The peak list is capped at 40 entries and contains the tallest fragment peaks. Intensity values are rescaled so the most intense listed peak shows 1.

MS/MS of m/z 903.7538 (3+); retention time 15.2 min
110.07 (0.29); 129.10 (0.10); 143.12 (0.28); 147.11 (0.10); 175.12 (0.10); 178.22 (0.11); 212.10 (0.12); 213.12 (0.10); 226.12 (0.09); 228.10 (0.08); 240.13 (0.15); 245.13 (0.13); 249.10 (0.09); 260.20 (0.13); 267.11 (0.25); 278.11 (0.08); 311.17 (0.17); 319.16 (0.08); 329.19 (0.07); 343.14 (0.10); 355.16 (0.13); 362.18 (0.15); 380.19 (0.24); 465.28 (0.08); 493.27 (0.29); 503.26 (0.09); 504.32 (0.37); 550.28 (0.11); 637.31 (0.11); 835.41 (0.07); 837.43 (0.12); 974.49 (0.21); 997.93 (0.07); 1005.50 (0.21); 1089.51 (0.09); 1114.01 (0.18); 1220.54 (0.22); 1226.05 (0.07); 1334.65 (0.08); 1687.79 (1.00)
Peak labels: y14 (1687.79); immonium H (110.07); y10 (1220.54); y8 (974.49); int. PQE (355.16); int. PF (245.13); b2 (212.10); y7 (837.43); y5 (637.31); y4 (550.28); y1 (175.12); b3 (343.14); int. PQ (226.12); y9 (1089.51); y5++ (319.16); int. NY (278.11); y14-H2O++ (835.41)
Best hit: NPMTNYTTVPQELMDHSISPFMR, probability 0.90
Mods: none | Elemental formula: C117H181N31O37S3 | Monoisotopic mass: 2708.2397 Da | Mass error: -0.0 ppm | Explained intensity: 47% | Measured neutral mass: 2708.240 Da

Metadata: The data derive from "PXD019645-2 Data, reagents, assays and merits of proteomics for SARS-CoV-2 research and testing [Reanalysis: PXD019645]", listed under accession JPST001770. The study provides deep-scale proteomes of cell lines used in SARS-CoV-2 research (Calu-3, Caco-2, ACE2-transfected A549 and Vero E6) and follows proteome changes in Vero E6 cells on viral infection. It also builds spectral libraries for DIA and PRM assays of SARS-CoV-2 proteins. For digestion, trypsin was used. Run on Orbitrap Fusion Lumos.